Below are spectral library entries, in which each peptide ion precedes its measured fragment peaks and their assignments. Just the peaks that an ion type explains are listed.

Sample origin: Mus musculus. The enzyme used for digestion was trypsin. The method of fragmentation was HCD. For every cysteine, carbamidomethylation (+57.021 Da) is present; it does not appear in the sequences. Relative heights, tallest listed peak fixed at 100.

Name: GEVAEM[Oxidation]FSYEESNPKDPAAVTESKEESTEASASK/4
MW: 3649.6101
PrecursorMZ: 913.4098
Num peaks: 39
102.06 7 immonium E
120.08 6 immonium F
129.10 29 y1-18
136.08 7 immonium Y
159.08 32 a2
171.11 16 internal VA
173.09 6 internal AE-28
187.07 100 b2
201.09 20 internal AE
216.13 17 y2-18
226.15 9 internal PK
234.15 21 y2
258.15 23 a3
259.07 16 internal EM[Oxidation]-18
267.12 6 internal M[Oxidation]F-28
277.09 14 internal EM[Oxidation]
286.14 81 b3
295.11 6 internal M[Oxidation]F
300.16 8 internal EVA
348.12 19 internal AEM[Oxidation]
357.18 19 b4
392.21 8 y4
463.25 16 y5
627.30 14 y12(2+)
742.34 16 y14(2+)
780.37 15 y8
791.88 8 y15(2+)
909.42 22 y9
911.44 41 y18(2+)
968.95 7 y19(2+)
1006.79 7 y28(3+)
1007.13 17 y28(3+)+i
1038.46 47 y10
1081.53 22 y21(2+)
1166.56 7 y11
1182.06 14 y23(2+)
1253.59 15 y12
1382.63 6 y13
1483.67 15 y14
P(correct): 99%

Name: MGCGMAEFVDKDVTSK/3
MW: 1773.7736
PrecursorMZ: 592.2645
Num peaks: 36
102.06 10 immonium E
104.05 100 immonium M
120.08 69 immonium F
129.10 65 y1-18
130.09 19 y1-17
133.04 42 immonium C(cam)
147.11 35 y1
161.07 24 a2
173.09 10 internal AE-28
189.07 43 b2
190.06 8 internal GC-28
201.09 15 internal AE
218.06 28 internal GC
234.14 30 y2
260.11 10 internal GMA
275.08 31 internal GCG
335.19 25 y3
348.16 7 internal AEF
349.10 34 b3
389.15 8 internal GMAE
434.26 20 y4
519.78 15 y9(2+)
549.29 14 y5
619.82 21 y11(2+)
677.38 25 y6
713.85 14 y13(2+)
774.40 8 y7-18
792.41 44 y7
822.37 14 y15(2+)
822.87 16 y15(2+)+i
873.47 14 y8-18
891.48 32 y8
1038.55 40 y9
1149.58 7 y10-18
1167.59 26 y10
1238.63 24 y11
P(correct): 99%

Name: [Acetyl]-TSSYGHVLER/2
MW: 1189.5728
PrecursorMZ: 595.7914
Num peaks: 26
110.07 20 immonium H
116.07 14 a1
136.08 38 immonium Y
144.07 17 b1
167.09 5 internal GH-28
175.12 45 y1
195.09 5 internal GH
213.09 29 b2-18
237.13 19 internal HV
294.15 5 internal GHV
300.12 26 b3-18
304.16 8 y2
318.13 9 b3
327.19 15 y5(2+)
355.70 9 y6(2+)
417.24 19 y3
480.75 7 y8(2+)
516.31 32 y4
524.26 17 y9(2+)
653.37 28 y5
675.27 6 b6
710.39 100 y6
774.34 5 b7
873.46 44 y7
960.49 35 y8
1047.52 29 y9
P(correct): 99%

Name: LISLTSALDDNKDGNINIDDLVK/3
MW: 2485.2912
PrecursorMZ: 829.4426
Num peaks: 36
129.10 14 y1-18
130.09 7 y1-17
147.11 13 y1
173.13 16 internal IS-28
199.18 100 a2
201.12 15 internal IS
215.14 5 internal LT
227.18 34 b2
228.14 4 internal NI
229.12 4 internal LD
246.18 11 y2
284.16 10 internal SLT-18
296.20 23 b3-18
302.17 9 internal SLT
314.21 21 b3
344.15 6 internal LDD
359.27 10 y3
458.19 8 internal LDDN
474.29 17 y4
589.32 15 y5
702.41 8 y6
729.39 6 y13(2+)
816.45 20 y7
844.41 7 y15(2+)
900.96 9 y16(2+)
929.54 6 y8
936.48 9 y17(2+)
979.99 13 y18(2+)
1030.52 15 y19(2+)
1100.59 20 y10
1130.57 24 y21(2+)
1215.63 14 y11
1343.72 4 y12
1457.77 6 y13
1572.79 5 y14
1687.82 6 y15
P(correct): 90%

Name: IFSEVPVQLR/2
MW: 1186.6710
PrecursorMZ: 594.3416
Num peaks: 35
102.06 3 immonium E
120.08 49 immonium F
169.13 3 internal VP-28
175.12 7 y1
189.09 3 internal SE-28
197.13 6 internal VP
201.12 3 internal EV-28
207.11 5 internal FS-28
214.15 5 internal QL-28
217.08 12 internal SE
229.12 3 internal EV
233.16 45 a2
235.11 5 internal FS
242.15 2 internal QL
261.16 18 b2
288.20 2 y2
306.69 4 y5(2+)
316.15 6 internal SEV
325.19 6 internal PVQ
330.18 4 b3-18
346.14 9 internal FSE-18
348.19 5 b3
364.15 7 internal FSE
416.26 3 y3
459.22 5 b4-18
463.22 2 internal FSEV
477.23 3 b4
612.38 98 y5
711.45 27 y6
840.49 12 y7
909.52 3 y8-18
910.51 2 y8-17
927.53 100 y8
1056.58 2 y9-18
1074.59 16 y9
P(correct): 99%